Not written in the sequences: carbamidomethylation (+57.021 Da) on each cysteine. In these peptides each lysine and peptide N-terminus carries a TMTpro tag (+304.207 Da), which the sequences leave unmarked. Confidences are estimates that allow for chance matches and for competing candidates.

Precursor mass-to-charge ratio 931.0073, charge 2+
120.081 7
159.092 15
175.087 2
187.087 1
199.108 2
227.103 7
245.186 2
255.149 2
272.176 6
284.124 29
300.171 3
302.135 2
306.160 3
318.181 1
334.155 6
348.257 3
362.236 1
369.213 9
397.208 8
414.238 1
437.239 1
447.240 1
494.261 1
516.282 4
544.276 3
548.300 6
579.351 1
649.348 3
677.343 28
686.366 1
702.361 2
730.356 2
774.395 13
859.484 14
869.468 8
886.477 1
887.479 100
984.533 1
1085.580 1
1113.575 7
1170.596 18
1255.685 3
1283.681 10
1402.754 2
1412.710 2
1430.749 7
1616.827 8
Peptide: GGEEPLPEGLFWLL
Match probability: 99%
Elemental formula: C83[13C]7H134N16[15N]2O24; Theoretical neutral mass: 1859.9994 Da; Mass error: +0.4 ppm; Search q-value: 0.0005; Measured neutral mass: 1860.000 Da; Specificity: one end was not made by the enzyme; Order not shown by the fragments: G2-E3
Annotated peaks: 245.186 is y2, 362.236 is b1, 548.300 is b3, 677.343 is b4, 774.395 is b5, 887.479 is b6, 984.533 is b7, 1113.575 is b8, 1170.596 is b9, 1283.681 is b10, 1430.749 is b11, 1616.827 is b12, 869.468 is b6-H2O, 649.348 is a4, 859.484 is a6, 1085.580 is a8, 1255.685 is a10, 1402.754 is a11, 199.108 is internal EP-CO, 227.103 is internal EP, 272.176 is internal WL-CO, 284.124 is internal PEG, 300.171 is internal WL, 306.160 is internal FW-CO, 318.181 is internal GLF, 334.155 is internal FW, 397.208 is internal LPEG, 437.239 is internal EPLP, 447.240 is internal LFW, 494.261 is internal PLPEG, 544.276 is internal PEGLF, 730.356 is internal PEGLFW, 120.081 is imm(F), 159.092 is imm(W)

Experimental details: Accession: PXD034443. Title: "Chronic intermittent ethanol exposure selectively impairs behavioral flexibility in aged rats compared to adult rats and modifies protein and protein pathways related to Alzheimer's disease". Material from Rattus norvegicus was analysed. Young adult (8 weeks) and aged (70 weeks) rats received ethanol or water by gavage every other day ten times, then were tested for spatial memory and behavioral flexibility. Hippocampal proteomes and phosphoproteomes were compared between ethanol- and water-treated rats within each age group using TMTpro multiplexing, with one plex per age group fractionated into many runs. The sample: material: hippocampus; time: aged (70 weeks old at start); tmt mix: ethanol gavage and water gavage rats; fraction: 1. Protease: trypsin. Tandem mass spectra were obtained on Q Exactive HF.